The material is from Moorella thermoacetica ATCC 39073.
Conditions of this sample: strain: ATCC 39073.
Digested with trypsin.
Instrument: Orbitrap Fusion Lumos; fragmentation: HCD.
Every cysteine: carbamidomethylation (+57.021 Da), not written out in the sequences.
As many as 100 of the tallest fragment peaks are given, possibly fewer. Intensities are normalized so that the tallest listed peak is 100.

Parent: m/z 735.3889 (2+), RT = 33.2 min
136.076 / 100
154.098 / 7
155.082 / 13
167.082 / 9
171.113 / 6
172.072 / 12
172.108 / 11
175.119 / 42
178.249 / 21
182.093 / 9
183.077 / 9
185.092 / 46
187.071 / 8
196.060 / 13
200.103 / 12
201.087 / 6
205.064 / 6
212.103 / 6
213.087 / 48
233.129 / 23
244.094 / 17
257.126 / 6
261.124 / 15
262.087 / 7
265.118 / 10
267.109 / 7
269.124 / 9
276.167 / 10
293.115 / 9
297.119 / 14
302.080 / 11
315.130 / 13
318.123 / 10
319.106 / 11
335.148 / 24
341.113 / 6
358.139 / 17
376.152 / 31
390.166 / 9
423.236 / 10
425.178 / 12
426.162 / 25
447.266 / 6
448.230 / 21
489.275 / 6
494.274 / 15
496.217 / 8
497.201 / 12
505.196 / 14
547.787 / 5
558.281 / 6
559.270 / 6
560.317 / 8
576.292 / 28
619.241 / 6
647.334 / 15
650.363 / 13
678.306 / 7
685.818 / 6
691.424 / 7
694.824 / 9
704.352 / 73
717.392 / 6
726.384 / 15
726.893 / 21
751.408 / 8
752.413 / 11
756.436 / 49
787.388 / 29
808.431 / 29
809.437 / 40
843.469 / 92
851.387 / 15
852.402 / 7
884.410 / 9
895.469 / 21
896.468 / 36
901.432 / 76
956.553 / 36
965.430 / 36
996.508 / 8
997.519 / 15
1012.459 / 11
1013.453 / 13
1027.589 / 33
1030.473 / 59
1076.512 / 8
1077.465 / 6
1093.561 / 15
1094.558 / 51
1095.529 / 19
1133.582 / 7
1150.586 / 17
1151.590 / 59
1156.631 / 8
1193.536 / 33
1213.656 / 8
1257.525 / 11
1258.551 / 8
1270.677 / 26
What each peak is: y1 +R 175.119; y4 +SQV 489.275; y5 +A 560.317; y7 +PV 756.436; y8 +S 843.469; y9 +I 956.553; y10 +A 1027.589; y11 +E 1156.631; y12 +G 1213.656; y13 +G 1270.677; b2 +QA 200.103; b3 +G 257.126; b2-H2O 182.093; b2-NH3 183.077; b4-NH3 297.119; b5-H2O 425.178; b5-NH3 426.162; b6-H2O 496.217; b6-NH3 497.201; a2 172.108; precursor-H2O²⁺ 726.384; int(GGE) 244.094; int(AGGE) 315.130
Proposed peptide: QAGGEAISPVASQVR (confidence 99%)
Formula: C61H104N20O22
Explained intensity: 25%
Backbone bonds with an ion: 10 of 14
Protein: Molybdopterin molybdenumtransferase (Moth_1820, Q2RHG9)
Species: Moorella thermoacetica
Order not fixed by the main ion series: Q1-A2, P9-V10, S12-V14
Probable co-eluting peptide: DPYENM(ox)GAQLCR (2+), giving b2 213.087; y2 335.148; b3 376.152; y3 448.230; b4 505.196; y4 576.292; y5 647.334; y6 704.352; y7 851.387; y8 965.430